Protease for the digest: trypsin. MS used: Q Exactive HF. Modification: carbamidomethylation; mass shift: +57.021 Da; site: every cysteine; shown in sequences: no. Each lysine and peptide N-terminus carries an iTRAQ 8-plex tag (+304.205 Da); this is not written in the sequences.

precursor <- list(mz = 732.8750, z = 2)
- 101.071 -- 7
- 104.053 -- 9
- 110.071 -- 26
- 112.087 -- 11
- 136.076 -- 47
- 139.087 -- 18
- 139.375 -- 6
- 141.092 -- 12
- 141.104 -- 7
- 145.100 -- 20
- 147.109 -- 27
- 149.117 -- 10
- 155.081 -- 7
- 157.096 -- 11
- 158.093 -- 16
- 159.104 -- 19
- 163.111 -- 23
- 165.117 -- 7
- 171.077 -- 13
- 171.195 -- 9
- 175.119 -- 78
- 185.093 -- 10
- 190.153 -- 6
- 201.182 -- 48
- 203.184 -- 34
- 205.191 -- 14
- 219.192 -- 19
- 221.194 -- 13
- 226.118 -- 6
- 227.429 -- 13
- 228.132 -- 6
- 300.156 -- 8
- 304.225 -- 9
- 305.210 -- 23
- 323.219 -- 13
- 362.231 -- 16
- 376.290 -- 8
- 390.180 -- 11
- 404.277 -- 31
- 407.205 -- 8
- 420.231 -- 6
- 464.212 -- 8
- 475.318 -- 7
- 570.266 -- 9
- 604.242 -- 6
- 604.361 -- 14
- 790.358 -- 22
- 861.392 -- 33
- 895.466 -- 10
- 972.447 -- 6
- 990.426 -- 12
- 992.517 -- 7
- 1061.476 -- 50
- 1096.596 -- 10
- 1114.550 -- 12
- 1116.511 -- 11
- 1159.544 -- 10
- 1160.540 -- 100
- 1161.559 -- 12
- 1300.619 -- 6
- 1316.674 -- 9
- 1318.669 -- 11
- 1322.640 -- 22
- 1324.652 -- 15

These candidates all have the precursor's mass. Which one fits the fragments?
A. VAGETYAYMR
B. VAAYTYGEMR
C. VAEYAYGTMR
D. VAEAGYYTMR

Answer: D
Counting the matched b and y ions gives 5 for A, 5 for B, 8 for C and 11 for D.

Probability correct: 99%
Fragment matches: 175.119: y1, 1061.476: y9, 136.076: imm. Y, 861.392: y7, 404.277: b1, 305.210: whole tag, 790.358: y6, 158.093: y1-NH3, 604.361: b3, 990.426: y8, 390.180: y3-NH3, 112.087: imm. R-NH3, 895.466: b6, 570.266: y4, 104.053: imm. M, 407.205: y3, 376.290: a1, 475.318: b2